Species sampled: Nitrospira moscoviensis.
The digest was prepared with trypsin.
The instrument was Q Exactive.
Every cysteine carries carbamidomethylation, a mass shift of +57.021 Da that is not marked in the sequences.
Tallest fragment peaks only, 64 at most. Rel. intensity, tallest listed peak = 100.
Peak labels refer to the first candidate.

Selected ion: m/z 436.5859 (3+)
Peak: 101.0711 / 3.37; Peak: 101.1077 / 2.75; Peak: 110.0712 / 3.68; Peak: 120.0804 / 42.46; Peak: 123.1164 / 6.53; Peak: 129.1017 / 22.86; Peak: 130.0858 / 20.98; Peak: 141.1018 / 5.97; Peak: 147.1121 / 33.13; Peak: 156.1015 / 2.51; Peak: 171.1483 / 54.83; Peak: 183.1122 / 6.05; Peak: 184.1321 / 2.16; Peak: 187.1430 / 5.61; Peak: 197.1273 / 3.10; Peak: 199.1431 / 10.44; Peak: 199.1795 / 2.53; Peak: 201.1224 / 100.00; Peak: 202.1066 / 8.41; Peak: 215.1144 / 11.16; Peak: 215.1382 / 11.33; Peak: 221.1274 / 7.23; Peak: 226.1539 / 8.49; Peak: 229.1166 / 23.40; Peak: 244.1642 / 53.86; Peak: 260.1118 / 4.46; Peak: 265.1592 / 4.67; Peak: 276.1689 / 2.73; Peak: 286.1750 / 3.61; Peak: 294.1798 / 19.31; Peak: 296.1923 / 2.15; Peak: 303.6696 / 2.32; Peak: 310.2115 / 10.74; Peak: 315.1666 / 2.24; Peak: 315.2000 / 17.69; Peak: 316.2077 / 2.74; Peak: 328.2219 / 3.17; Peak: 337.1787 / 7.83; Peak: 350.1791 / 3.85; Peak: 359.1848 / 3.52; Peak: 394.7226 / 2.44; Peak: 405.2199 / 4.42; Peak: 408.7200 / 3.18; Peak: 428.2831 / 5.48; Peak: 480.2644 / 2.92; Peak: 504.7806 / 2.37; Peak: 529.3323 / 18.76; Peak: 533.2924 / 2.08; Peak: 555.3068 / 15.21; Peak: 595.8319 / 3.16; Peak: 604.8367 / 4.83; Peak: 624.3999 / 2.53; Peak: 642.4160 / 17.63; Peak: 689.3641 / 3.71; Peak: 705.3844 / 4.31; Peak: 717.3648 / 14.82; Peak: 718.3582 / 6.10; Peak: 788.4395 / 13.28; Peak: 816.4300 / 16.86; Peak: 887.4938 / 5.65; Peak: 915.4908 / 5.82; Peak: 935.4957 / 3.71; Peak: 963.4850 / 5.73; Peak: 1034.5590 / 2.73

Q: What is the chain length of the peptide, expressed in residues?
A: Residues: 11.

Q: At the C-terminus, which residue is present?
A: K, lysine.

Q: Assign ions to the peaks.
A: y1 (147.11), y2 (294.18), y3^2 (197.13), y6 (705.38), y8^2 (504.78), y9^2 (555.31), y10^2 (604.84), b2 (199.14), b8 (915.49), y1-H2O (129.10), y1-NH3 (130.09), y2-H2O (276.17), y10-H2O^2 (595.83), a2 (171.15), int SQV (315.17), int TFR (405.22), Q immonium (101.07), K immonium (101.11), F immonium (120.08)

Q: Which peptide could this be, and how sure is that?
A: {"VVTFRPSQVFK": "99%"}
Probable second peptide in the scan: DLITIAPK [z=2] - b2 (229.12), y2 (244.16), y3 (315.20), y4 (428.28), y5 (529.33), y6 (642.42)